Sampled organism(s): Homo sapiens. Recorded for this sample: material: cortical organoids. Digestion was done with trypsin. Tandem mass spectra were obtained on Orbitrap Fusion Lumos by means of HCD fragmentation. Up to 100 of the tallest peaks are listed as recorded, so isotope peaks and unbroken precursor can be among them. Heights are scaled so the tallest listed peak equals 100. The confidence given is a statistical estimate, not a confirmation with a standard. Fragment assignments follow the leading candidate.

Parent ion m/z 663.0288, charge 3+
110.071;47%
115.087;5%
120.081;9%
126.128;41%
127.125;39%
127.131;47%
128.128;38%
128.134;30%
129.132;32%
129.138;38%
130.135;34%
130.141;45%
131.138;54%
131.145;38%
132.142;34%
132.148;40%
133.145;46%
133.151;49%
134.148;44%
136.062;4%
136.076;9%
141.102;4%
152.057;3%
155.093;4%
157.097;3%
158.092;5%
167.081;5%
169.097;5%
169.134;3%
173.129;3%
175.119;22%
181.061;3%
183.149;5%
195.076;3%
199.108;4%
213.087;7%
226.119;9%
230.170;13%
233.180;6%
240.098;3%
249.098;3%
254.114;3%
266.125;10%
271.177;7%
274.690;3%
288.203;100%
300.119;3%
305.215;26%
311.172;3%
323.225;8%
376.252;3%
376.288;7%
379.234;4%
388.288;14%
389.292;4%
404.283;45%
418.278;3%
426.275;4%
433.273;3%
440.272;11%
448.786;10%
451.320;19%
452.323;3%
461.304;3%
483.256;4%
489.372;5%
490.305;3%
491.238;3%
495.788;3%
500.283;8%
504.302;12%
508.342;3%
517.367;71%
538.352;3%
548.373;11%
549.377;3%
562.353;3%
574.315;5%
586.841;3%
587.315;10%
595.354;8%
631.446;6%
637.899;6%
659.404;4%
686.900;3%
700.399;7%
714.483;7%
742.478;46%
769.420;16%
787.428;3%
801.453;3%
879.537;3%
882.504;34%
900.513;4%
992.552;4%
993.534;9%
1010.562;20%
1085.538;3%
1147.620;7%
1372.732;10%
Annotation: [(110.071, "imm. H"), (126.128, "reporter ion"), (127.125, "reporter ion"), (127.131, "reporter ion"), (128.128, "reporter ion"), (128.134, "reporter ion"), (129.132, "reporter ion"), (129.138, "reporter ion"), (130.135, "reporter ion"), (130.141, "reporter ion"), (131.138, "reporter ion"), (131.145, "reporter ion"), (132.142, "reporter ion"), (132.148, "reporter ion"), (133.145, "reporter ion"), (133.151, "reporter ion"), (134.148, "reporter ion"), (158.092, "y1-NH3"), (175.119, "y1"), (213.087, "internal-PD"), (226.119, "internal-PQ"), (266.125, "internal-QH"), (271.177, "y2-NH3"), (288.203, "y2"), (300.119, "internal-SPD"), (305.215, "whole tag"), (376.288, "a1"), (404.283, "b1"), (440.272, "b5 2+"), (483.256, "y4-NH3"), (489.372, "a2"), (491.238, "internal-PQHQ"), (495.788, "b6-NH3 2+"), (500.283, "y4"), (504.302, "b6 2+"), (517.367, "b2"), (574.315, "y10-H3PO4 2+"), (587.315, "y5"), (595.354, "b8-H3PO4 2+"), (700.399, "y6"), (714.483, "a4"), (742.478, "b4"), (769.420, "y7-H3PO4"), (801.453, "b12-H3PO4 2+"), (879.537, "b5"), (882.504, "y8-H3PO4"), (1010.562, "y9-H3PO4"), (1147.620, "y10-H3PO4"), (1372.732, "y12-H3PO4")]
Best match: [TMTpro]-VIPQHQLS[Phospho]ISPDIR, confident, 99%
Chemical formula: C79[13C]7H145N22[15N]2O27P
Explained intensity: 83%
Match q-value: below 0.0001
From protein: Adenylate cyclase type 9 (ADCY9, O60503)
Protein positions: 1250-1263
Species: Homo sapiens